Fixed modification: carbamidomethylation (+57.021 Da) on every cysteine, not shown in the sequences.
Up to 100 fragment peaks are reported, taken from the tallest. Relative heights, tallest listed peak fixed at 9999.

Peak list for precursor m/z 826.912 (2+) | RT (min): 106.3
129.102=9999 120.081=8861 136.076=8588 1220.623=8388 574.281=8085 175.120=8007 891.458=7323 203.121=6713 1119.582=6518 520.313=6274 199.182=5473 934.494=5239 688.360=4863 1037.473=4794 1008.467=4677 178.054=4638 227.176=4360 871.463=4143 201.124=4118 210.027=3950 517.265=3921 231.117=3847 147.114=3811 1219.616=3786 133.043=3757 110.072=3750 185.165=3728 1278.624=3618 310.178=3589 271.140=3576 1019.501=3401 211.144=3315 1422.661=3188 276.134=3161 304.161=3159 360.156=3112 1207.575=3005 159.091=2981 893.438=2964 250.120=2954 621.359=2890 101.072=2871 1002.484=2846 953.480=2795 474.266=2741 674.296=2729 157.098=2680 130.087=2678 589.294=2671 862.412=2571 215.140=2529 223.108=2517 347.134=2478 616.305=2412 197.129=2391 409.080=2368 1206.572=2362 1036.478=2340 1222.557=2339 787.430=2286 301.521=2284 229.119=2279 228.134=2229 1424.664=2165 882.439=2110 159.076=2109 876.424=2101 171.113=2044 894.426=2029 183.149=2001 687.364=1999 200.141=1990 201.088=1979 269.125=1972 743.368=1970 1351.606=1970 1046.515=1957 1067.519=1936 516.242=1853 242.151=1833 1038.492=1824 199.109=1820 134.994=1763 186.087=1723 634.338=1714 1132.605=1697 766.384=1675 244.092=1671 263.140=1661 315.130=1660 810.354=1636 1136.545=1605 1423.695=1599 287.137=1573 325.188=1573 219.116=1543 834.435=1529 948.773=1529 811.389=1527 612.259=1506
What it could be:
* GVNYSIQGFLGPSGEK | 0.90
Modifications: none
Elemental formula: C74H113N19O24
Theoretical neutral mass: 1651.8206 Da
Share of listed intensity explained: 25%
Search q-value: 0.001
Residues whose order the peaks leave open: G1-V2, P12-E15
Assigned peaks: 147.11 -> y1; 517.27 -> y5; 574.28 -> y6; 687.36 -> y7; 834.44 -> y8; 891.46 -> y9; 1019.50 -> y10; 1132.61 -> y11; 1219.62 -> y12; 157.10 -> b2; 271.14 -> b3; 130.09 -> y1-NH3; 1002.48 -> y10-NH3; 616.31 -> b6-H2O; 129.10 -> a2; 101.07 -> imm Q; 120.08 -> imm F; 136.08 -> imm Y

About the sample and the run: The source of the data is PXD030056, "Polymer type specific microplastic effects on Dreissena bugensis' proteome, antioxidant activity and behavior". organism=Dreissena rostriformis bugensis. Recorded for this sample: material: digestive gland. Enzyme: trypsin. These spectra were measured on Q Exactive HF-X.